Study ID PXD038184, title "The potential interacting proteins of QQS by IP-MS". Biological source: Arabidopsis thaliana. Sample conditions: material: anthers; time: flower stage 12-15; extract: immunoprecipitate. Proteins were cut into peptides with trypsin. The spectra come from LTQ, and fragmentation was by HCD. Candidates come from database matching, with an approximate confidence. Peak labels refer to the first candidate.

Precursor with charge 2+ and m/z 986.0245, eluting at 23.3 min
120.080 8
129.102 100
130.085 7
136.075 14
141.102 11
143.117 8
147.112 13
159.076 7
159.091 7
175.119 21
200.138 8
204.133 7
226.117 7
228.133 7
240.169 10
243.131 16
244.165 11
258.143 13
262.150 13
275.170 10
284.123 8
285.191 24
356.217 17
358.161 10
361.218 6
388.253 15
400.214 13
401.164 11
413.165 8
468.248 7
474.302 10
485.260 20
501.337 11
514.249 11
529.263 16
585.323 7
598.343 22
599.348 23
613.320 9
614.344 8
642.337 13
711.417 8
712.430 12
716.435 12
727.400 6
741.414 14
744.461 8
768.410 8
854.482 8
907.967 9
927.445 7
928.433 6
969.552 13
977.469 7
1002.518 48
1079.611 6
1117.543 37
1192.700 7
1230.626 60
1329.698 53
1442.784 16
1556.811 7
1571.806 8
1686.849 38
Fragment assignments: 129.102 = a1 | 175.119 = y1 | 243.131 = internal EI | 262.150 = y2 | 285.191 = b2 | 356.217 = internal IEL | 358.161 = internal DEI | 361.218 = y3 | 400.214 = b3 | 474.302 = y4 | 485.260 = b8²⁺ | 529.263 = b4 | 614.344 = a5 | 642.337 = b5 | 716.435 = y6 | 741.414 = b6 | 854.482 = b7 | 907.967 = y16²⁺ | 1002.518 = y9 | 1117.543 = y10 | 1230.626 = y11 | 1329.698 = y12 | 1442.784 = y13 | 1571.806 = y14 | 1686.849 = y15
Likeliest peptide: (cam)-VKDEIVLDGNDIELVSR
Confidence: very likely, 90%
PTMs: carbamidomethylation on the N-terminus
Theoretical neutral mass: 1970.0320 Da
Intensity explained: 61%
Bond coverage: 13 of 16
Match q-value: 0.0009
Precursor neutral mass: 1970.034 Da
Residues whose order the peaks leave open: G9-D11, I12-E13